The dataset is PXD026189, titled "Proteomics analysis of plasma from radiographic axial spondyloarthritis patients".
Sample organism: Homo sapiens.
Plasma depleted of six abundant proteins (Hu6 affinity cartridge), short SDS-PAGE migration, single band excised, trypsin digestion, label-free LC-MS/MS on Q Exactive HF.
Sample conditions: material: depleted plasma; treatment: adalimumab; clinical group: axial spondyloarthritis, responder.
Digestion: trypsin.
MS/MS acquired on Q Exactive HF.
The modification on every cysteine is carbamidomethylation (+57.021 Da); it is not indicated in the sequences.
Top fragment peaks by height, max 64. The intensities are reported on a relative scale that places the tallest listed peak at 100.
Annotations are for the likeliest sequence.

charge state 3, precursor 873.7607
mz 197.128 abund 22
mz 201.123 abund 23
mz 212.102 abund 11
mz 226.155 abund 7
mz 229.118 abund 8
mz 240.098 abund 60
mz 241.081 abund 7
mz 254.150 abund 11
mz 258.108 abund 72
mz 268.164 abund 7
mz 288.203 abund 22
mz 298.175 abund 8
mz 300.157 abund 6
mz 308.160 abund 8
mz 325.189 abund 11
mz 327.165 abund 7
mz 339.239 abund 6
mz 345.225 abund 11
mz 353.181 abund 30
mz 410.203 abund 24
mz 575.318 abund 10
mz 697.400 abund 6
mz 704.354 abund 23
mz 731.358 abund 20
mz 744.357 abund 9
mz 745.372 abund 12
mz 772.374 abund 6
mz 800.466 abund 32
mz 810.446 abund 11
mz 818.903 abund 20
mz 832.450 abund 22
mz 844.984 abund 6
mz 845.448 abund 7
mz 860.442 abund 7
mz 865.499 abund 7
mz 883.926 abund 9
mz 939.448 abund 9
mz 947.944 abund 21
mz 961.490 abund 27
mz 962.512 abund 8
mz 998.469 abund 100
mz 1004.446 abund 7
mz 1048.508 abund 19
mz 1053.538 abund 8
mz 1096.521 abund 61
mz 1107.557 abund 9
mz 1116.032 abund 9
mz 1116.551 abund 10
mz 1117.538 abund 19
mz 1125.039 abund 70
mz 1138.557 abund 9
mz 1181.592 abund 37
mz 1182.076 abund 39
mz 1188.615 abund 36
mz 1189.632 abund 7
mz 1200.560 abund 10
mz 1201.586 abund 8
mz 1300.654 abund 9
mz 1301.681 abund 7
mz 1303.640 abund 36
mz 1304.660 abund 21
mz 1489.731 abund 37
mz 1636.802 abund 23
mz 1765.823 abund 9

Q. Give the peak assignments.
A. y2 +LR = 288.203, y3 +G = 345.225, y5 +TE = 575.318, y6 +E = 704.354, y7 +K = 832.450, y8 +E = 961.490, y10 +NL = 1188.615, y11 +D = 1303.640, y12 +W = 1489.731, y12^2+ = 745.372, y13 +F = 1636.802, y13^2+ = 818.903, y14 +E = 1765.823, y15^2+ +Q(+0.98) = 947.944, y16^2+ +T = 998.469, y18^2+ +PV = 1096.521, y19^2+ +G = 1125.039, y20^2+ +L = 1181.592, b2 +EQ = 258.108, y15-NH3^2+ = 939.448, y19-H2O^2+ = 1116.032, b2-H2O = 240.098, b2-NH3 = 241.081, b3-H2O = 353.181, b4-H2O = 410.203, PV internal = 197.128, VT internal = 201.123, GPV internal = 254.150, LGP internal = 268.164, PVT internal = 298.175, EGL internal = 300.157

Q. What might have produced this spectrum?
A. EQLGPVTQ(+0.98)EFWDNLEKETEGLR
Match probability: 0.95

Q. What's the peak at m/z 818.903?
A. The peak at m/z 818.903 is the ion y13^2+, which here means the last 13 residues (FWDNLEKETEGLR), charge 2+.